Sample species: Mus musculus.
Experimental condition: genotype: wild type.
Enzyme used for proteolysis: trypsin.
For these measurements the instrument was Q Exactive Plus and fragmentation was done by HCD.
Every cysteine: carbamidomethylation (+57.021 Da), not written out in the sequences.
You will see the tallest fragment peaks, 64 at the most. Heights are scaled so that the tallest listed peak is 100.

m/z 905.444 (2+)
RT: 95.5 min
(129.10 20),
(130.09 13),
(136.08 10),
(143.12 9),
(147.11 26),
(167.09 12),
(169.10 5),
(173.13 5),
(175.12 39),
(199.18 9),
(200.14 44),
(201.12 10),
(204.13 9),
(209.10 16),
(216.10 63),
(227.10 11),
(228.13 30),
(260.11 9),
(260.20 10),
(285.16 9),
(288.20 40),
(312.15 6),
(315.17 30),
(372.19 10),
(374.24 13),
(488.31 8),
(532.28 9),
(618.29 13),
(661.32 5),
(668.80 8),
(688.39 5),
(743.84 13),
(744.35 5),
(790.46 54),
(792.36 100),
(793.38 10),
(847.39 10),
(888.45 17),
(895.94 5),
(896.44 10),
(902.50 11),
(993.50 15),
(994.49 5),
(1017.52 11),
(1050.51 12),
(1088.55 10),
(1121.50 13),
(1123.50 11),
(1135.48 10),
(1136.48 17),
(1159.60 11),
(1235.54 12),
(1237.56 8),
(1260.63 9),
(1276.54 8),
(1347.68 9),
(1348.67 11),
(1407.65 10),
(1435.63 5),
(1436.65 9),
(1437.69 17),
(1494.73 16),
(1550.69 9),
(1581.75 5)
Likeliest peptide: SQVFSTAADGQTQVEIK picked at isotope +1
Confidence in the match: 0.85
Close rivals: other, 0.15
Modified residues: none | Matched intensity: 25% | Order taken from the database: S1-Q2, S5-T6, G10-Q13, V14-E15
Assignments: {"y1": 147.11, "y2": 260.20, "y4": 488.31, "y8": 902.50, "y9": 1017.52, "y11": 1159.60, "y13": 1347.68, "y14": 1494.73, "b2": 216.10, "b3": 315.17, "y1-18": 129.10, "y1-17": 130.09, "parent-17^2": 896.44, "y13+i": 1348.67}